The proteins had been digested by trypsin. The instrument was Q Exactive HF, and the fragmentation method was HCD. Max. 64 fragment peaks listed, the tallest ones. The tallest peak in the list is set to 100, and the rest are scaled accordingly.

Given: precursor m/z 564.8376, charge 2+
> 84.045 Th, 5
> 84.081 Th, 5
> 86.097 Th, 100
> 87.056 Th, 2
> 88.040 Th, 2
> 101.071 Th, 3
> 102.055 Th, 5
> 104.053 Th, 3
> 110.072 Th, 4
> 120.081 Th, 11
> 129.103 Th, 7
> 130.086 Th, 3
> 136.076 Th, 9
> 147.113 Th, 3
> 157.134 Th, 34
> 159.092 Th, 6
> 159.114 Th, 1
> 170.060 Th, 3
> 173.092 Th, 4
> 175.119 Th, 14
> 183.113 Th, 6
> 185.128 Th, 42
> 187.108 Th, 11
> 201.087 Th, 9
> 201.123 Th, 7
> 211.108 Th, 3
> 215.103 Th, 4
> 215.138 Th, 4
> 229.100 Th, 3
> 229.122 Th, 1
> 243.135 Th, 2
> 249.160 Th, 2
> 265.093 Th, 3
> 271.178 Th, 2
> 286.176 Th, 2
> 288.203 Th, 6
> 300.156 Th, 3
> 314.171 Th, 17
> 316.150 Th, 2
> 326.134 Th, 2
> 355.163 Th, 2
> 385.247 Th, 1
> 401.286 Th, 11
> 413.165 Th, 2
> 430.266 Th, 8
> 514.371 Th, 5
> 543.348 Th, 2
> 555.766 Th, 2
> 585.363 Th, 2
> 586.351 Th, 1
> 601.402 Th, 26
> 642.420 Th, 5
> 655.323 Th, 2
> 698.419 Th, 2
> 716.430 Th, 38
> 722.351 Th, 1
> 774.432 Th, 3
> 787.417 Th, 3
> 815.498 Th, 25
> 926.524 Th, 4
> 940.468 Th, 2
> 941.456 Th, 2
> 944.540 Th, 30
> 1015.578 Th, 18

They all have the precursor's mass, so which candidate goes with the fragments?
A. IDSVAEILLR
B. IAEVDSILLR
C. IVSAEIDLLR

Answer: B, IAEVDSILLR. The counts of b and y ions that match are 7 for A, 11 for B and 4 for C.

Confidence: near certain
Explained peaks: 86.097: Imm-L/I; 185.128: b2; 716.430: y6; 157.134: a2; 944.540: y8; 601.402: y5; 815.498: y7; 1015.578: y9; 314.171: b3; 175.119: y1; 187.108: internal-VD-CO; 401.286: y3; 201.087: internal-AE; 201.123: internal-SI; 183.113: internal-SI-H2O; 288.203: y2; 102.055: Imm-E; 84.045: Imm-E-H2O; 514.371: y4; 215.103: internal-VD; 173.092: internal-AE-CO; 926.524: y8-H2O; 300.156: internal-AEV; 271.178: y2-NH3; 316.150: internal-DSI; 698.419: y6-H2O; 286.176: a3; 88.040: Imm-D